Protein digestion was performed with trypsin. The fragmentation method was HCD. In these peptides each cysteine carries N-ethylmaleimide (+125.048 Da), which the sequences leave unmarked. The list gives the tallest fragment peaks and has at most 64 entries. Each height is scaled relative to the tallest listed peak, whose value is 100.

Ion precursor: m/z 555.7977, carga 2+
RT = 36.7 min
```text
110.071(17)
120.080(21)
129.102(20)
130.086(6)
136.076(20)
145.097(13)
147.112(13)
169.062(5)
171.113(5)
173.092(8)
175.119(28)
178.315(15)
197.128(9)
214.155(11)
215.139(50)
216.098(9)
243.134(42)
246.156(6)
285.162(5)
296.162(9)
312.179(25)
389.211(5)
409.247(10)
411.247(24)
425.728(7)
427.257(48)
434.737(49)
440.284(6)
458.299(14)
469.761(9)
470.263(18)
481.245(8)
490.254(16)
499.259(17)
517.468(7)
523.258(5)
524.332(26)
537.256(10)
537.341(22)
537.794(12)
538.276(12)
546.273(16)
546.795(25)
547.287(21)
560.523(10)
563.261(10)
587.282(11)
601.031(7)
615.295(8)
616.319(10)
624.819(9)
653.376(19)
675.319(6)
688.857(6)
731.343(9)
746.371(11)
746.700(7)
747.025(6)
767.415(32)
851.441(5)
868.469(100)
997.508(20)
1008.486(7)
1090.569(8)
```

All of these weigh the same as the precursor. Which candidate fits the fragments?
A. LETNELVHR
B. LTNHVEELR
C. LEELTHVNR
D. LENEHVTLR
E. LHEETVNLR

A fits best. For the b and y ions, the match counts are 11 for A, 4 for B, 6 for C, 6 for D and 3 for E.

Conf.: 99%
Fragment assignments: imm. H = 110.071, y1 = 175.119, a2 = 215.139, internal-TN = 216.098, b2 = 243.134, y2 = 312.179, y3 = 411.247, y7-H2O++ = 425.728, y7++ = 434.737, y8-H2O++ = 490.254, y8++ = 499.259, y4 = 524.332, precursor-H2O++ = 546.795, precursor-NH3++ = 547.287, y5 = 653.376, y6 = 767.415, y7-NH3 = 851.441, y7 = 868.469, y8 = 997.508